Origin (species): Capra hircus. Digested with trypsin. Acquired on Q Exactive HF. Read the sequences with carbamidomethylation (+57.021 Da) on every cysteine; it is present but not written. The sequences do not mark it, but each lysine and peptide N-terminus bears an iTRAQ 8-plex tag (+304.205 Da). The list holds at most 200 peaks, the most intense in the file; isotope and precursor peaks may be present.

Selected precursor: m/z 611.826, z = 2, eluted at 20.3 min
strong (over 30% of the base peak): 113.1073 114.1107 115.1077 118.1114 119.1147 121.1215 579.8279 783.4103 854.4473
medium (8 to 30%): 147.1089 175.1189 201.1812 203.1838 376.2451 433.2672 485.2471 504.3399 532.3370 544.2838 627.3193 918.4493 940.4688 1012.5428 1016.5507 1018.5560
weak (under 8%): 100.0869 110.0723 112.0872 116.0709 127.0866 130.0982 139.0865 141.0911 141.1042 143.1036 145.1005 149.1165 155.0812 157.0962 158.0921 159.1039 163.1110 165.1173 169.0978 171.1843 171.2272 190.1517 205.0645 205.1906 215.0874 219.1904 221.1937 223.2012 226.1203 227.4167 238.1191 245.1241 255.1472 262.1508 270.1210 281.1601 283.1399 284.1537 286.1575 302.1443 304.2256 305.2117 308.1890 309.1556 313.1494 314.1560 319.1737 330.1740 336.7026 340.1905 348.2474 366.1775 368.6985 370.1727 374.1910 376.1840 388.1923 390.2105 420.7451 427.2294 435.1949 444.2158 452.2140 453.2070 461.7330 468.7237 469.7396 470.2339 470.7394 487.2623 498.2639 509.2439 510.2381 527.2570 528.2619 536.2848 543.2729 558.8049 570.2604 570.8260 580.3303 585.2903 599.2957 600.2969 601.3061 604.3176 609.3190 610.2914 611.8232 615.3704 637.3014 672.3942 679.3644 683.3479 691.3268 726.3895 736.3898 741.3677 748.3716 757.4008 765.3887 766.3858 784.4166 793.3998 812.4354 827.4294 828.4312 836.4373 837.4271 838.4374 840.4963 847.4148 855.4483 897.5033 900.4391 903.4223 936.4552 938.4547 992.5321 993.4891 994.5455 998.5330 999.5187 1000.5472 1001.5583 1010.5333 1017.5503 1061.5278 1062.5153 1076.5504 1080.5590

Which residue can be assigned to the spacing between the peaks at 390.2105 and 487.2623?
Spacing 97.0518 -> proline (P), residue mass 97.0528.

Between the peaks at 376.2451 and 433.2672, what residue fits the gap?
Gap of 57.0221 observed, consistent with residue mass 57.0215 for glycine (G).

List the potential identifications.
AGVM(+15.99)GPAGSR
Conf.: confident
Runners-up: none

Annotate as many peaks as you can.
112.0872  Imm-R-17
113.1073  reporter ion
114.1107  reporter ion
115.1077  reporter ion
118.1114  reporter ion
119.1147  reporter ion
121.1215  reporter ion
158.0921  y1-17
175.1189  y1
226.1203  int GPA
245.1241  y2-17
262.1508  y2
283.1399  int GPAG
302.1443  y3-17
305.2117  tag ion
313.1494  int PAGS
319.1737  y3
376.2451  b1
390.2105  y4
433.2672  b2
470.2339  y5-17
487.2623  y5
504.3399  a3
527.2570  y6-17
528.2619  y6-17 M+1
532.3370  b3
544.2838  y6
579.8279  precursor-64(2+)
580.3303  precursor-64(2+) M+1
627.3193  y7-64
672.3942  b5-64
679.3644  b4
691.3268  y7
726.3895  y8-64
736.3898  b5
783.4103  y9-64
784.4166  y9-64 M+1
847.4148  y9
897.5033  b8-64